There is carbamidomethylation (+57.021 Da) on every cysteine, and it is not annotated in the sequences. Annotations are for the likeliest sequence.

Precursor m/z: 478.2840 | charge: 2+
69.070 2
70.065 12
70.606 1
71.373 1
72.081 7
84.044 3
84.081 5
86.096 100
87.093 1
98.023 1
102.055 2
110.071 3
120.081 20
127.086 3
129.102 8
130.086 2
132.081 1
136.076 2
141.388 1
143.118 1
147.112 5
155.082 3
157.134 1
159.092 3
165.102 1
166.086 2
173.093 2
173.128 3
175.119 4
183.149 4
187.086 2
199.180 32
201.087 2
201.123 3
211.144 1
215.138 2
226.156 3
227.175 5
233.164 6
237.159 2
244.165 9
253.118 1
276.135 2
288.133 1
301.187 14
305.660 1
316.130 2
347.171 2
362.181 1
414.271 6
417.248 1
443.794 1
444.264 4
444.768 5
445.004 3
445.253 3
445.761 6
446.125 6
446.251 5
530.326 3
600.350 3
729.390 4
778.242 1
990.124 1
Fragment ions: 86.10 is imm. L/I, 199.18 is a2, 301.19 is y3, 70.07 is imm. P, 244.17 is y2, 129.10 is y1-18, 414.27 is y4, 227.18 is b2, 147.11 is y1, 84.08 is imm. K-17, 729.39 is y6, 127.09 is internal-GP-28, 155.08 is internal-GP, 84.04 is imm. E-18, 226.16 is y2-18, 600.35 is y5, 159.09 is imm. W, 130.09 is y1-17, 316.13 is internal-EW, 102.06 is imm. E, 288.13 is internal-EW-28
Assignment: LIEWLGPK - 0.99
Molecular formula: C47H74N10O11
Monoisotopic mass: 954.5539 Da
Explained intensity: 64%
Cleavages seen: 6 of 7

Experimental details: Cleaved with trypsin. Instrument: Q Exactive (fragmentation by HCD).